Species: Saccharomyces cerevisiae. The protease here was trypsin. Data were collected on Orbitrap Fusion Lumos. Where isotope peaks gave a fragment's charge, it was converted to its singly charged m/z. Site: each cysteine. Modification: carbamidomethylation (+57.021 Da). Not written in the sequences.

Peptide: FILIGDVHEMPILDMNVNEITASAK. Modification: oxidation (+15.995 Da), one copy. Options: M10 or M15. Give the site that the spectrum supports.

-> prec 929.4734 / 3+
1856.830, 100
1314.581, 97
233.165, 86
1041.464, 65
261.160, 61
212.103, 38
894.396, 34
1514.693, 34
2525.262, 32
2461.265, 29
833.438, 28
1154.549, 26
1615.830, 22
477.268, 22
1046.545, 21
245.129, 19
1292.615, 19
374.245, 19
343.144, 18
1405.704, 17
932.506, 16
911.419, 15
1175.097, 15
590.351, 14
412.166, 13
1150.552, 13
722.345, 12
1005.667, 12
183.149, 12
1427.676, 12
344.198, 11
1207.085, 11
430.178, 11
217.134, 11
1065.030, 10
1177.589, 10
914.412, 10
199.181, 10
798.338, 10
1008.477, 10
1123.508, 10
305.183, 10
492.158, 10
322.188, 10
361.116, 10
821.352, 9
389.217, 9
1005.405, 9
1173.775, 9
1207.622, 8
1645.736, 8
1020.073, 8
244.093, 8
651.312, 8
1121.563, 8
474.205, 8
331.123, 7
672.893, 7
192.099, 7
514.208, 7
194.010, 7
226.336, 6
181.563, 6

M10, not M15, is consistent with y12 at 1292.615, y13 at 1405.704 and y15 at 1615.830. FILIGDVHEM[+15.9949]PILDMNVNEITASAK, modified at M10.

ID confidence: 99%
What each peak is:
y3: 305.183
y5: 477.268
y6: 590.351
y8: 833.438
y9: 932.506
y10: 1046.545
y11: 1177.589
y12: 1292.615
y13: 1405.704
y15: 1615.830
y21^2: 1150.552
y22^2: 1207.085
b2: 261.160
b3: 374.245
y22-CH4SO^2: 1175.097
a2: 233.165
internal DMN: 361.116
internal LDMN: 474.205